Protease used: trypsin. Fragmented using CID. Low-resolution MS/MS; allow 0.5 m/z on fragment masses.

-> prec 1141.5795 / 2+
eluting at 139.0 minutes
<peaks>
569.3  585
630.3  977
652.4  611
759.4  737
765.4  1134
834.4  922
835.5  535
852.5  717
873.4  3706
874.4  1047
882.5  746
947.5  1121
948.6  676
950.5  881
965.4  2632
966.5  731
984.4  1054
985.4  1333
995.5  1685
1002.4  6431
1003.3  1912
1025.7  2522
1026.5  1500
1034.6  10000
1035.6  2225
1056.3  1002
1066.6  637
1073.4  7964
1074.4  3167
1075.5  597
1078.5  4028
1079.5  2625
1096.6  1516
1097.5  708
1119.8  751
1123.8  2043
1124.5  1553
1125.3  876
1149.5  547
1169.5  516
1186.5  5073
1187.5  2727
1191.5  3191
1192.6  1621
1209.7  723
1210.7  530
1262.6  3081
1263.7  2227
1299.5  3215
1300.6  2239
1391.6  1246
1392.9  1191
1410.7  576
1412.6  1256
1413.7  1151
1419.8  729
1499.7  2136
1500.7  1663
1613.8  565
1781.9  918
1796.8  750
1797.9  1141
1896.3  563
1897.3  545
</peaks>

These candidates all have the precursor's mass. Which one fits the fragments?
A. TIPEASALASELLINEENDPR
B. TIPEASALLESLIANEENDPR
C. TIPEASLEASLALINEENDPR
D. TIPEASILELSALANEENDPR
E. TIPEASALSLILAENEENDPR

TIPEASALSLILAENEENDPR (E). Counting the matched b and y ions gives 7 for A, 8 for B, 6 for C, 6 for D and 14 for E.

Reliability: 99%
Interpreted peaks: 630.3 (y5) | 759.4 (y6) | 873.4 (y7) | 1002.4 (y8) | 1073.4 (y9) | 1186.5 (y10) | 1299.5 (y11) | 1412.6 (y12) | 1499.7 (y13) | 1034.6 (y19++) | 1096.6 (b11) | 1209.7 (b12) | 1781.9 (b17) | 984.4 (y8-H2O) | 985.4 (y8-NH3) | 1056.3 (y9-NH3) | 1169.5 (y10-NH3) | 1025.7 (y19-H2O++) | 652.4 (b7-H2O) | 765.4 (b8-H2O) | 852.5 (b9-H2O) | 1078.5 (b11-H2O) | 1262.6 (b13-H2O) | 874.4 (y7 isotope) | 1003.3 (y8 isotope) | 1074.4 (y9 isotope) | 1079.5 (b11-H2O isotope) | 1097.5 (b11 isotope) | 1187.5 (y10 isotope) | 1210.7 (b12 isotope) | 1263.7 (b13-H2O isotope) | 1300.6 (y11 isotope) | 1413.7 (y12 isotope) | 1500.7 (y13 isotope)